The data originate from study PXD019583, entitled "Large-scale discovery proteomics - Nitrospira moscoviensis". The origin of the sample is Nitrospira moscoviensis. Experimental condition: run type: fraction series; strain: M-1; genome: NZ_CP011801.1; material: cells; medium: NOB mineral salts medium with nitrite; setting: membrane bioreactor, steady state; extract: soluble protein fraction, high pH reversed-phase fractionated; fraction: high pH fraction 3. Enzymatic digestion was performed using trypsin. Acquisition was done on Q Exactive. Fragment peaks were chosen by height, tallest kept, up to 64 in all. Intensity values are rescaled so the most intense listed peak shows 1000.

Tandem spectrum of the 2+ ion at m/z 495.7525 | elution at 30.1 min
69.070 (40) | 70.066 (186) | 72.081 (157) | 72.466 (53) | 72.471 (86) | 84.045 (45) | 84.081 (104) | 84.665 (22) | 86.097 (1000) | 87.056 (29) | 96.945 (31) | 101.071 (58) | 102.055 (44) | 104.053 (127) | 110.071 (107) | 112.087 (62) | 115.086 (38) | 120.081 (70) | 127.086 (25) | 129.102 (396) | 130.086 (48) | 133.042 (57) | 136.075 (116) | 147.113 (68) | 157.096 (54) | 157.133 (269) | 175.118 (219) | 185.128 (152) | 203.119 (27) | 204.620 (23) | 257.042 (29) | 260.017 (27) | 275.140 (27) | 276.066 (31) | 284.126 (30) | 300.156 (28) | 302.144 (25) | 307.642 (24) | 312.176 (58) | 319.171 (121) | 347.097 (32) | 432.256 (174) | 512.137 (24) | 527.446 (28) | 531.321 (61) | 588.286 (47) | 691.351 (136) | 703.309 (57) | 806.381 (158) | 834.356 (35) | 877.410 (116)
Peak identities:
y1 175.118
y3 319.171
y4 432.256
y5 531.321
y6 691.351
y7 806.381
y8 877.410
b2 185.128
b3 300.156
y3-17 302.144
a2 157.133
internal DC(cam) 276.066
imm V 72.081
imm L/I 86.097
imm R-17 112.087
imm C(cam) 133.042
Interpretation: IADC(cam)VLGSR
Confidence in the match: very high
PTMs: carbamidomethylation on C4; Calculated mass: 989.4964 Da; Precursor mass error: -6.0 ppm; Share of listed intensity explained: 56%; Bond coverage: 7 of 8; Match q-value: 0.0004; Observed mass: 989.490 Da